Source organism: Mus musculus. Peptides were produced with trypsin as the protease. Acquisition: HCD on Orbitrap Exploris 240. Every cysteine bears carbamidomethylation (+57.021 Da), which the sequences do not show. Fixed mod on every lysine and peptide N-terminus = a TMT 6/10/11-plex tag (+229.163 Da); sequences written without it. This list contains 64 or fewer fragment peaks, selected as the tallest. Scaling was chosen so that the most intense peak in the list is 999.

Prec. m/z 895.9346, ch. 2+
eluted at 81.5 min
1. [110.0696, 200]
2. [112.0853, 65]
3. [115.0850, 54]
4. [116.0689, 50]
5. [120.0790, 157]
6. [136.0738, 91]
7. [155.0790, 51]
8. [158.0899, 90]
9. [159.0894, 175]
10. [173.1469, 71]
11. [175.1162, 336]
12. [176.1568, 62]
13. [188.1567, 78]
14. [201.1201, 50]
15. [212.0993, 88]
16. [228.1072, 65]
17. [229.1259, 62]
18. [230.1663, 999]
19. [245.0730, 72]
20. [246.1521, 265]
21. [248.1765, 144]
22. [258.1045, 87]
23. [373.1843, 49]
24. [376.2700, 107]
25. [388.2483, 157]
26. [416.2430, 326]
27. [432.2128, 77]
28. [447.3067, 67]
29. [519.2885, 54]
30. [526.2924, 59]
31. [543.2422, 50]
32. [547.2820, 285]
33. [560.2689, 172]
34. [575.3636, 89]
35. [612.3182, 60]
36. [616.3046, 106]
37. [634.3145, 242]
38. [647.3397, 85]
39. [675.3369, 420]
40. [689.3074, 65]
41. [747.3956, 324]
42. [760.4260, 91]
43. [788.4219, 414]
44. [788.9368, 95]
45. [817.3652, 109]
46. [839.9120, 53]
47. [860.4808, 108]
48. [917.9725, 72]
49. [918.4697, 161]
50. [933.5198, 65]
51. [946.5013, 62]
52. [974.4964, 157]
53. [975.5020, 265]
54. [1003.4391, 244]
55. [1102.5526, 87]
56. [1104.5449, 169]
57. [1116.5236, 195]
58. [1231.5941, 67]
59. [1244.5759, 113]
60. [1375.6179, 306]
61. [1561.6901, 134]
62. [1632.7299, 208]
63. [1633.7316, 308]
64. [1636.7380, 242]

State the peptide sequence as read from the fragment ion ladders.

The precursor's neutral mass is 1789.855 Da, given m/z 895.9346 and charge 2+.

y-ion series, C-terminus onward, starting at 19.018 (water plus a proton):
y1 175.1162: +156.0984 = R
y2 246.1521: +71.0359 = A
y(n) 432.2128: +186.0607 = a gap (could be W, or A + D, or E + G, in either order)
y(n) 560.2689: +128.0561 = Q
y(n) 689.3074: +129.0385 = E
y(n) 817.3652: +128.0578 = Q
y(n) 1003.4391: +186.0739 = W
y(n) 1116.5236: +113.0845 = L/I
y(n) 1244.5759: +128.0523 = Q
y(n) 1375.6179: +131.0420 = M
Taking the last y ion from MH+ leaves 415.24 = W with the terminal +229.16

Reading the b ions from the N-terminus, with a proton (1.007) as the start:
b1 416.2430: +415.2357 = W with the terminal +229.16
b2 547.2820: +131.0390 = M
b3 675.3369: +128.0549 = Q
b4 788.4219: +113.0850 = L/I
b5 974.4964: +186.0745 = W
b6 1102.5526: +128.0562 = Q
b7 1231.5941: +129.0415 = E

The steps fix WMQLWQEQ{186.0607}AR, where a mass stands for residues that they leave open. L is written for L/I.

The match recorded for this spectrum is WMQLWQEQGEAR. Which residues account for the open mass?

- GE: calculated 186.064, observed 186.0607
The whole peptide comes to 1789.877 Da, against 1789.855 measured.

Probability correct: 0.99
Assigned peaks:
* 230.1663 = cleaved tag
* 675.3369 = b3
* 788.4219 = b4
* 175.1162 = y1
* 416.2430 = b1
* 1375.6179 = y11
* 547.2820 = b2
* 246.1521 = y2
* 1003.4391 = y8
* 1116.5236 = y9
* 159.0894 = imm W
* 560.2689 = y5
* 388.2483 = a1
* 974.4964 = b5
* 1244.5759 = y10
* 817.3652 = y7
* 760.4260 = a4
* 158.0899 = y1-NH3
* 258.1045 = internal GEA
* 1102.5526 = b6
* 647.3397 = a3
* 432.2128 = y4
* 1231.5941 = b7
* 112.0853 = imm R-NH3
* 689.3074 = y6
* 229.1259 = y2-NH3
* 946.5013 = a5
* 519.2885 = a2
* 543.2422 = y5-NH3
* 373.1843 = internal MQL